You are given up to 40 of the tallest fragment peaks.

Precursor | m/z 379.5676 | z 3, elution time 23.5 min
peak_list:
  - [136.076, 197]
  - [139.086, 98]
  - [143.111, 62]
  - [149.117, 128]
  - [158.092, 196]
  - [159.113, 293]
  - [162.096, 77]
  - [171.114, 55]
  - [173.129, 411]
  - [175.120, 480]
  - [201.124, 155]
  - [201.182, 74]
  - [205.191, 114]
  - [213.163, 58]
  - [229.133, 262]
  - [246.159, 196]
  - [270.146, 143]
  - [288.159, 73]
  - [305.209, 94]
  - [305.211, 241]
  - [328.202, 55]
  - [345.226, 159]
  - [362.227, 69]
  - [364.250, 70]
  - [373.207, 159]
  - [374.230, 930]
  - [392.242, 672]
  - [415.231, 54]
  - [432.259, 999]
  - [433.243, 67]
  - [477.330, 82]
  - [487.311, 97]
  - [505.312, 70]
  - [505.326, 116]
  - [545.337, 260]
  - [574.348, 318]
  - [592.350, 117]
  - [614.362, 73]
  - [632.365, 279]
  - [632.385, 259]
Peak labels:
  175.120 y1 +R
  246.159 y2 +A
  345.226 y3 +V
  432.259 y4 +S
  545.337 y5 +I
  632.365 y6 +S
  392.242 b1 +[iTRAQ8plex]-S
  505.326 b2 +I
  592.350 b3 +S
  158.092 y1-17
  229.133 y2-17
  328.202 y3-17
  415.231 y4-17
  614.362 y6-18
  487.311 b2-18
  574.348 b3-18
  364.250 a1
  477.330 a2
  171.114 int. VA
  173.129 int. IS-28
  201.124 int. IS
  305.211 tag ion
Interpretation: [iTRAQ8plex]-SISISVAR
Confidence in the match: 99%
Monoisotopic mass: 1135.6868 Da
Share of listed intensity explained: 64%
Bond coverage: 7 of 7
Protein's organism: Homo sapiens
Neutral mass: 1135.681 Da
Stretches of unproven order: none

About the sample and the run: Sample organism: Felis catus. Sample conditions: time: 7 days post-infection. The protein sample was treated with trypsin for digestion. What were the spectra measured on? TripleTOF 5600.